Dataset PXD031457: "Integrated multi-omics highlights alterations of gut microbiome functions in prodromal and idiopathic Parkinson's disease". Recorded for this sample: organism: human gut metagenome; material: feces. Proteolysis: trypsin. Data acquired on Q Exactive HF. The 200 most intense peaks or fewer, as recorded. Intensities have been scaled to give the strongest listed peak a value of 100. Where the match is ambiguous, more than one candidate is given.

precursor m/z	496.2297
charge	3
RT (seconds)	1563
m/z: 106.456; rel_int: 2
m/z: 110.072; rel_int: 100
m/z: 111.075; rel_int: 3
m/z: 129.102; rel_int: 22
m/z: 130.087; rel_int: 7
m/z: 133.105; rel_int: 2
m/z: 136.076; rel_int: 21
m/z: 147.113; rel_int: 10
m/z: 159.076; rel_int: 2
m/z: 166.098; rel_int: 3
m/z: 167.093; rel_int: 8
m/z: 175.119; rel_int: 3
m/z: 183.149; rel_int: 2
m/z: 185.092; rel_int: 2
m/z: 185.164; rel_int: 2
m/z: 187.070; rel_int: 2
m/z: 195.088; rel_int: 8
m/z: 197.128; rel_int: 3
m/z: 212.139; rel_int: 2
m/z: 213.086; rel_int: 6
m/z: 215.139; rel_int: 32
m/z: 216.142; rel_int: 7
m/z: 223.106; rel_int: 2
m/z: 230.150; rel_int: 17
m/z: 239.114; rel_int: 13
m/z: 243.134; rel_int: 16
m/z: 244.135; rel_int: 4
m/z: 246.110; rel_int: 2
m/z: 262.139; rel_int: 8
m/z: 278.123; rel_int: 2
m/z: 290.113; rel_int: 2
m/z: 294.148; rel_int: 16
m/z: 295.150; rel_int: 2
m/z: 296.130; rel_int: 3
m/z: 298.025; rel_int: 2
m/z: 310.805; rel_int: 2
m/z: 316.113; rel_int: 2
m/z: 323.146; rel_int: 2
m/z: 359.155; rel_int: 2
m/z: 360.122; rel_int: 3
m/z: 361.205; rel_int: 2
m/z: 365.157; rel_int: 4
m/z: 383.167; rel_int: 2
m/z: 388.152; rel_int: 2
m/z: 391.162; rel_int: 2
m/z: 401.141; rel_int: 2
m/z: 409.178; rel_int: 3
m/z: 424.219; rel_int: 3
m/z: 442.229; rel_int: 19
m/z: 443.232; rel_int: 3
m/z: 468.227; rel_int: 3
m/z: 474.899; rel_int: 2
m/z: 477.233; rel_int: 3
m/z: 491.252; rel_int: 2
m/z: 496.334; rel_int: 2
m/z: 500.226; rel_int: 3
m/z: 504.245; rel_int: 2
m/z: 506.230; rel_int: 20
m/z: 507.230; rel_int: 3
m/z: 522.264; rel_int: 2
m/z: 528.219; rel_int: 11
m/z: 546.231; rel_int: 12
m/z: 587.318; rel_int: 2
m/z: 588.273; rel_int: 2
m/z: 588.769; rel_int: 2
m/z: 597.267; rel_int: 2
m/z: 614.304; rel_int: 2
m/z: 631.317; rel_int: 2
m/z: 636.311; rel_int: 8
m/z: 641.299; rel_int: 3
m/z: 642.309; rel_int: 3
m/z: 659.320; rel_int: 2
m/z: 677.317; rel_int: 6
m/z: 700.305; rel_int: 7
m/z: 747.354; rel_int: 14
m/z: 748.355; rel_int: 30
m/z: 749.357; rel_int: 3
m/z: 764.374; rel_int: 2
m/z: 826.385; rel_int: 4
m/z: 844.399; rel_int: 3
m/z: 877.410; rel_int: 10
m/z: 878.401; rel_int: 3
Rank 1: HTGSYLQGHPDM(+15.99)K, probability 0.99
Mods: oxidation on M12
Molecular formula: C63H95N19O21S
Precursor error: +0.1 ppm
Explained intensity: 65%
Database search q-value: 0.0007
Neutral mass: 1485.667 Da
Residues whose order the peaks leave open: H1-T2
Peaks accounted for: H immonium at 110.072 | H immonium isotope at 111.075 | y1-H2O at 129.102 | y1-NH3 at 130.087 | Y immonium at 136.076 | y1 at 147.113 | int. TG at 159.076 | int. GH-CO at 167.093 | int. PD-CO at 185.092 | int. GH at 195.088 | int. PD at 213.086 | y2-CH4SO at 230.150 | b2 at 239.114 | int. TGS at 246.110 | b3-H2O at 278.123 | y2 at 294.148 | y2 isotope at 295.150 | b3 at 296.130 | int. QGH at 323.146 | int. PDM(+15.99) at 360.122 | b4-H2O at 365.157 | b4 at 383.167 | y3-H2O at 391.162 | y3 at 409.178 | y4-CH4SO at 442.229 | y4-CH4SO isotope at 443.232 | precursor-CH4SO³⁺ at 474.899 | y4 at 506.230 | y4 isotope at 507.230 | b5-H2O at 528.219 | b5 at 546.231 | b11-H2O²⁺ at 588.273 | b11-H2O²⁺ isotope at 588.769 | b11²⁺ at 597.267 | a6 at 631.317 | y6-CH4SO at 636.311 | b6-H2O at 641.299 | b6 at 659.320 | y6 at 700.305 | y7-CH4SO at 764.374 | b8-H2O at 826.385 | b8 at 844.399